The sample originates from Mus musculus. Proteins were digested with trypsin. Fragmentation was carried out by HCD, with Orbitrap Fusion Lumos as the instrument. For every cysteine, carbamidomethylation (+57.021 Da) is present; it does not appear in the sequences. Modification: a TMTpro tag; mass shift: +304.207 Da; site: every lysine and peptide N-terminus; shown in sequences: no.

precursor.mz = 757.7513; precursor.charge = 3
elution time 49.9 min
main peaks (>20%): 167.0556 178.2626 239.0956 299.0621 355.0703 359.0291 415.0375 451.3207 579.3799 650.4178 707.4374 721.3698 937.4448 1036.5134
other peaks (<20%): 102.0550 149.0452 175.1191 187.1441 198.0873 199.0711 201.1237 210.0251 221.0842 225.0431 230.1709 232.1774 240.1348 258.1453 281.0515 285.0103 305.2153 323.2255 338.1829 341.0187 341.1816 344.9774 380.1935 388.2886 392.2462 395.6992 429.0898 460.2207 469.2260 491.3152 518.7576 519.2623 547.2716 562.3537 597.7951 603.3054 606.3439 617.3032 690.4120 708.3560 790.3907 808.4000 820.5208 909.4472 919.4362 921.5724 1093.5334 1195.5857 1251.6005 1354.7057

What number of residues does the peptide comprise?
17 residues long.

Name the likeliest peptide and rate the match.
SVDDSEVGTGVTIGAQK
Reliability: 99%

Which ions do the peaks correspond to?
{"451.32": "y1", "579.38": "y2", "650.42": "y3", "707.44": "y4", "820.52": "y5", "921.57": "y6", "392.25": "b1", "491.32": "b2", "606.34": "b3", "721.37": "b4", "808.40": "b5", "937.44": "b6", "1036.51": "b7", "1093.53": "b8", "1251.60": "b10", "562.35": "y2-NH3", "690.41": "y4-NH3", "790.39": "b5-H2O", "919.44": "b6-H2O", "909.45": "a6", "201.12": "int(VT)", "240.13": "int(VGT-H2O)", "258.15": "int(VGT)", "102.06": "E immonium", "305.22": "whole tag"}

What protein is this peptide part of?
Titin (Ttn, A2ASS6), residues 3784 to 3800.

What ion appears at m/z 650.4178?
At m/z 650.4178 the ion is y3, which denotes the last 3 residues (AQK), charge 1+.

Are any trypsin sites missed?
It has none.